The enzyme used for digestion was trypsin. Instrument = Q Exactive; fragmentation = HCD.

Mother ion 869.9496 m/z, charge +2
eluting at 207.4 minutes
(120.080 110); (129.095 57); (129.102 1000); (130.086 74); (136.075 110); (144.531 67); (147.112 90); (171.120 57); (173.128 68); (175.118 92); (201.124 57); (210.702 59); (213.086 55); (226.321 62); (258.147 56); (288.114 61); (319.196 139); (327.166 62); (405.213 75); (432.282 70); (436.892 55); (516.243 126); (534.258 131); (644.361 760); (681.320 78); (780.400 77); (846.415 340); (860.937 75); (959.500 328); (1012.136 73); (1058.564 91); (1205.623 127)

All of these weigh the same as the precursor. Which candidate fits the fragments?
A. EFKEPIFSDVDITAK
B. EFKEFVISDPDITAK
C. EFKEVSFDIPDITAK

B fits best. b and y ions with a match: 6 for A, 12 for B and 7 for C.

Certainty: 99%
What each peak is:
129.10,y1-H2O
644.36,y6
846.42,y8
959.50,y9
319.20,y3
534.26,b4
1205.62,y11
516.24,b4-H2O
120.08,imm. F
1058.56,y10
147.11,y1
681.32,b5
780.40,b6
860.94,parent-H2O 2+
405.21,b3
130.09,y1-NH3
432.28,y4
201.12,y2-NH3
258.15,KE internal
213.09,DP internal